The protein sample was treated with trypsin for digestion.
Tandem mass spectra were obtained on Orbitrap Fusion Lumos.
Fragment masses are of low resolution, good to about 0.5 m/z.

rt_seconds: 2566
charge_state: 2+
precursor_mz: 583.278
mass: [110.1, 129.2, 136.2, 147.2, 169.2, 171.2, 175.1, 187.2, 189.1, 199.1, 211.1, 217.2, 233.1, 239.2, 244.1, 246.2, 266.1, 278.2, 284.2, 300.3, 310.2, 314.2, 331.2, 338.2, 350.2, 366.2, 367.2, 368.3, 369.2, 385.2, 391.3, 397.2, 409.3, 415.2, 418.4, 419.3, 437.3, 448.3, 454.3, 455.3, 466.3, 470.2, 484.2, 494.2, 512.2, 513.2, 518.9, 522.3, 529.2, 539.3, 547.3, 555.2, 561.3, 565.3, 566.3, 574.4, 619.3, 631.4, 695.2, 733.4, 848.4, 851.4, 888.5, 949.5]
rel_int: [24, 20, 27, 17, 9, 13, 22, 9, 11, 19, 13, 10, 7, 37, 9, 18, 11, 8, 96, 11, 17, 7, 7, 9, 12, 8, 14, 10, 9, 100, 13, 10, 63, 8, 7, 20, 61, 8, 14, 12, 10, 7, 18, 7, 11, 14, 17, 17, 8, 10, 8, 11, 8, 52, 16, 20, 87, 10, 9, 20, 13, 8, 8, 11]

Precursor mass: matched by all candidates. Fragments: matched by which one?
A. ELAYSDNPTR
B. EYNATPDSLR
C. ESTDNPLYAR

Option C. b and y ions that find a matching peak: 3 for A, 3 for B and 13 for C.

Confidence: confident
Ions assigned: 175.1 -> y1, 246.2 -> y2, 409.3 -> y3, 522.3 -> y4, 619.3 -> y5, 310.2 -> y5^2+, 733.4 -> y6, 367.2 -> y6^2+, 848.4 -> y7, 949.5 -> y8, 518.9 -> y9^2+, 217.2 -> b2, 547.3 -> b5, 391.3 -> y3-H2O, 199.1 -> b2-H2O, 415.2 -> b4-H2O, 529.2 -> b5-H2O, 189.1 -> a2, 574.4 -> precursor-H2O^2+, 136.2 -> immonium Y